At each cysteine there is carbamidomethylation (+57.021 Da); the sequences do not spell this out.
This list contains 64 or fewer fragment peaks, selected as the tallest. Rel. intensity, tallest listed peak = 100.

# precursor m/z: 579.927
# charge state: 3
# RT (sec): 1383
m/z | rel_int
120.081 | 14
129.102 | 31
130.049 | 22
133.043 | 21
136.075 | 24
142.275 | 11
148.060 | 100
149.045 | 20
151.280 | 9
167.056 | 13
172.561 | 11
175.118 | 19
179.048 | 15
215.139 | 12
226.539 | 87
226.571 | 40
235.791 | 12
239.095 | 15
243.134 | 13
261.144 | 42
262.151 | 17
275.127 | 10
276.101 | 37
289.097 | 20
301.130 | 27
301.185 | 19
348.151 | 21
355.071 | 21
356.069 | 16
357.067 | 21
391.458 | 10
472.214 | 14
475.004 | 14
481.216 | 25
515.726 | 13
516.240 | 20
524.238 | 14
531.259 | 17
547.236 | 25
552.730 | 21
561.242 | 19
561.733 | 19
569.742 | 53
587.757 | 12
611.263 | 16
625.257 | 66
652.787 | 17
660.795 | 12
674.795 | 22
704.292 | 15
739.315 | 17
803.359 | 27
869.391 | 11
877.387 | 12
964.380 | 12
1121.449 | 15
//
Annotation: 148.060 [y1], 261.144 [y2], 301.130 [b2], 704.292 [b5], 803.359 [b6], 481.216 [b8 2+], 1121.449 [b9], 561.242 [b9 2+], 625.257 [b10 2+], 674.795 [b11 2+], 739.315 [b12 2+], 130.049 [y1-H2O], 243.134 [y2-H2O], 472.214 [b8-H2O 2+], 133.043 [immonium C(cam)], 136.075 [immonium Y]
Possible identities:
* YHHHEVGTCQVEIE (0.99)
Modifications: only the fixed ones; Chemical formula: C74H108N22O25S; Share of listed intensity explained: 37%; Cleavages seen: 9 of 13; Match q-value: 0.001; From protein: Type I glutamate--ammonia ligase (glnA, A0ABX5QTI6); Location: 201-214; Residues the ladder does not order: Y1-H2, H3-E5, G7-T8

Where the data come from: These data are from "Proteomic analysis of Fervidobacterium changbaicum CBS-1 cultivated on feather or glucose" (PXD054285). Sample from Fervidobacterium changbaicum. Sample conditions: strain: CBS-1; genome: CP026721. Protease: trypsin. Instrument for these spectra: Orbitrap Exploris 480.